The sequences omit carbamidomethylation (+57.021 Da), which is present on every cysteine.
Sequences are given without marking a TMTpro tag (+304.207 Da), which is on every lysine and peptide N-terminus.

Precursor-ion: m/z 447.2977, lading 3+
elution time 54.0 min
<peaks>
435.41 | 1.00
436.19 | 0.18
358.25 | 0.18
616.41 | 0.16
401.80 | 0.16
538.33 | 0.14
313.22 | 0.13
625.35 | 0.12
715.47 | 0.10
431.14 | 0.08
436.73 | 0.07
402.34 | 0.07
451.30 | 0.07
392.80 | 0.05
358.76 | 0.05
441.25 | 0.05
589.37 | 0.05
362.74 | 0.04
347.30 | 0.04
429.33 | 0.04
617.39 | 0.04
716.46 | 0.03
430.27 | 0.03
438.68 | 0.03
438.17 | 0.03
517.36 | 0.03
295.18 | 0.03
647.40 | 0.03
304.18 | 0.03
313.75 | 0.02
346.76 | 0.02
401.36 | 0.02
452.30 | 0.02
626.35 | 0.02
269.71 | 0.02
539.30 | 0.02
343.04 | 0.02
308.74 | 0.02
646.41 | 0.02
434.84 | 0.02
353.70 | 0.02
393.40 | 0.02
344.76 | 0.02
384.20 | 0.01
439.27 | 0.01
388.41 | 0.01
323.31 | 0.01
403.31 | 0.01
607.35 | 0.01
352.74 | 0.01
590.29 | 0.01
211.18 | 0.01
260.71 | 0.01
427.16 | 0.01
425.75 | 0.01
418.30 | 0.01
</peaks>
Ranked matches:
1. IVVVSSK 99%
Mass error: -1.4 ppm; Intensity explained: 36%; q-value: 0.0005; Taxon: Homo sapiens; Neutral mass: 1338.871 Da; Stretches of unproven order: I1-V2
Peak assignments: 358.25 = b4++, 616.41 = b3+, 401.80 = b5++, 538.33 = y2+, 313.22 = y3++, 625.35 = y3+, 715.47 = b4+, 451.30 = y1+, 362.74 = y4++, 617.39 = b3+ M+1, 716.46 = b4+ M+1, 517.36 = b2+, 452.30 = y1+ M+1, 626.35 = y3+ M+1, 539.30 = y2+ M+1

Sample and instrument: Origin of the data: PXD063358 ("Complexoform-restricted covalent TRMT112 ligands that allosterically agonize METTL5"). Taxon: Homo sapiens. Conditions of this sample: strain: Ramos; material: cells; extract: streptavidin enrichment of probe-labelled proteins (protein-directed ABPP); method: TMT multiplex, MS3, Orbitrap; multiplexed conditions: DMSO or competitors FWG-1A, FWG-1B, FWG-2A, FWG-2B (50 µM, 3 h) followed by alkyne probes FWG-3A, FWG-3B, FWG-4A, FWG-4B (10 µM, 1 h); fraction: 10. For digestion, trypsin was used. Fragmentation was done with CID. Fragment m/z values are accurate only to about 0.5.